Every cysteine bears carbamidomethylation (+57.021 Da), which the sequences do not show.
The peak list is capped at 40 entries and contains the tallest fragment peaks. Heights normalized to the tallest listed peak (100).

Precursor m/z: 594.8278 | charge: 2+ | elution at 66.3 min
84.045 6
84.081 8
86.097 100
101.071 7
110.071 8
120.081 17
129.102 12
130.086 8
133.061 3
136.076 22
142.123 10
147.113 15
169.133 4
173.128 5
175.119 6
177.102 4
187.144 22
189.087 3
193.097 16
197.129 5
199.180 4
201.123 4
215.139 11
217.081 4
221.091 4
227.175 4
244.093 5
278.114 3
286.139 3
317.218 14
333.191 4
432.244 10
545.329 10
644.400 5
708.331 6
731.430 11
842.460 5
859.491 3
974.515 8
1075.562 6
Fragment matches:
147.113 y1 +K
317.218 y3 +GL
432.244 y4 +D
545.329 y5 +I
644.400 y6 +V
731.430 y7 +S
859.491 y8 +Q
974.515 y9 +D
1075.562 y10 +T
215.139 b2 +IT
129.102 y1-H2O
130.086 y1-NH3
842.460 y8-NH3
197.129 b2-H2O
187.144 a2
189.087 TD-CO internal
217.081 TD internal
244.093 DQ internal
286.139 IDG internal
84.045 imm(Q-NH3)
84.081 imm(K-NH3)
86.097 imm(L/I)
101.071 imm(Q)
Suggested sequence: ITDQSVIDGLK
Confidence: 99%
Next best: nothing close
Mods: none | Calculated monoisotopic mass: 1187.6398 Da | Mass error: +1.1 ppm | Intensity explained: 69% | Backbone bonds with an ion: 9 of 10

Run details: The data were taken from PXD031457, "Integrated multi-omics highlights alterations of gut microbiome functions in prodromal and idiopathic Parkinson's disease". Conditions of this sample: organism: human gut metagenome; material: feces. The proteins had been digested by trypsin. Note that the instrument was Q Exactive HF.